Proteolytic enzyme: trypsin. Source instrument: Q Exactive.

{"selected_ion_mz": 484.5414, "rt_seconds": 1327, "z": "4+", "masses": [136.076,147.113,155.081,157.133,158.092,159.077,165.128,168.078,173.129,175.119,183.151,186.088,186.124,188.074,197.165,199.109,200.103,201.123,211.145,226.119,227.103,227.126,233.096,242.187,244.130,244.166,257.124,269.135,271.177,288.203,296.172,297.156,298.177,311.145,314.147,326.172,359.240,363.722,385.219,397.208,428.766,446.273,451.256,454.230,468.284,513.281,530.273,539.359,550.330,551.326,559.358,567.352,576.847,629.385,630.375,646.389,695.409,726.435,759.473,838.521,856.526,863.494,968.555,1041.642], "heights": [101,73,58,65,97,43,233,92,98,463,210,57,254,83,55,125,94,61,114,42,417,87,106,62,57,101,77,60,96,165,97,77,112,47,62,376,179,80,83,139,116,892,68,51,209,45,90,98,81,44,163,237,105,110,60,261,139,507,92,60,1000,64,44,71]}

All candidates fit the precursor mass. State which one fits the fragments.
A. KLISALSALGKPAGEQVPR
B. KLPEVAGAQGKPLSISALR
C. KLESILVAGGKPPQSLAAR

Answer: B
The b and y ion matches total 3 for A, 14 for B and 2 for C.

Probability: 99%
Explained peaks:
158.09,y1-NH3
159.08,internal SA
173.13,internal LS-CO
175.12,y1
183.15,internal LP-CO
186.09,internal QG
186.12,internal GK
199.11,internal PE-CO
200.10,internal AQ
201.12,internal LS
211.15,internal LP
227.10,internal PE
242.19,b2
257.12,internal GAQ
271.18,y2-NH3
288.20,y2
298.18,internal PLS
314.15,internal GAQG
326.17,internal PEV
359.24,y3
385.22,internal AQGK
397.21,internal PEVA
428.77,y8²⁺
446.27,y4
451.26,b4-NH3
454.23,internal PEVAG
468.28,b4
539.36,a5
550.33,b5-NH3
559.36,y5
567.35,b5
646.39,y6
695.41,b7
759.47,y7
838.52,y8-H2O
856.53,y8
1041.64,y10